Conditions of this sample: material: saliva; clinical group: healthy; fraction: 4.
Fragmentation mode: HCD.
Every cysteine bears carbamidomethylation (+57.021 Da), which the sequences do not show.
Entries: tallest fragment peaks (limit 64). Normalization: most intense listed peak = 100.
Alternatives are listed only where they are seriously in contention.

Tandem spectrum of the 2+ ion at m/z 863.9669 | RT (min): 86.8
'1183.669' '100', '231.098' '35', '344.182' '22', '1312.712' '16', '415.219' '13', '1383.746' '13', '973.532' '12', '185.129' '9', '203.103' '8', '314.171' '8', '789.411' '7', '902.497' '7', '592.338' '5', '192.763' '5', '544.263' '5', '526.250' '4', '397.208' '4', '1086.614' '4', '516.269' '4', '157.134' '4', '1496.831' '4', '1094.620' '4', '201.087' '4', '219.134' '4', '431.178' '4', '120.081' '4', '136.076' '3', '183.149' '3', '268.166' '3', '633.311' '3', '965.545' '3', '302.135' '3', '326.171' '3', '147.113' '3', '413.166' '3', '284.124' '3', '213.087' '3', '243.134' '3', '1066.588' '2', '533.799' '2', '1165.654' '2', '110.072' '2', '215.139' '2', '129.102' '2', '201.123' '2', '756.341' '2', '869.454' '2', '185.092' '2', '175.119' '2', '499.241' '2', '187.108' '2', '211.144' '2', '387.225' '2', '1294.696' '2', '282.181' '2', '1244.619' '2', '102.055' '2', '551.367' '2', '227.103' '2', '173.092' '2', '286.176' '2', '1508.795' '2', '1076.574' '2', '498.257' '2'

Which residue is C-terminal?
V, valine.

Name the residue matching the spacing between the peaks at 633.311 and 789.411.
The separation is 156.100, consistent with arginine (R) at residue mass 156.101.

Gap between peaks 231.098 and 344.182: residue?
The gap comes to 113.084. The residue that fits is leucine or isoleucine (L/I), residue mass 113.084.

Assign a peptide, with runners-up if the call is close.
TELAEPIAIRPTSETV, high, 99%

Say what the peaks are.
102.055 immonium E; 157.134 LA-CO internal; 173.092 AE-CO internal; 183.149 PI-CO internal; 185.129 LA internal; 201.087 AE internal; 201.123 y2-H2O; 203.103 a2; 211.144 PI internal; 213.087 b2-H2O; 215.139 EL-CO internal; 219.134 y2; 227.103 EP internal; 231.098 b2; 243.134 EL internal; 282.181 PIA internal; 314.171 ELA internal; 326.171 b3-H2O; 344.182 b3; 387.225 a4; 397.208 b4-H2O; 415.219 b4; 516.269 a5; 526.250 b5-H2O; 544.263 b5; 551.367 PIAIR internal; 592.338 y11++; 633.311 y6; 789.411 y7; 902.497 y8; 973.532 y9; 1086.614 y10; 1094.620 b10; 1165.654 y11-H2O; 1183.669 y11; 1294.696 y12-H2O; 1312.712 y12; 1383.746 y13; 1496.831 y14; 1508.795 b14

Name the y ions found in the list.
y2, y6, y7, y8, y9, y10, y11, y12, y13 and y14.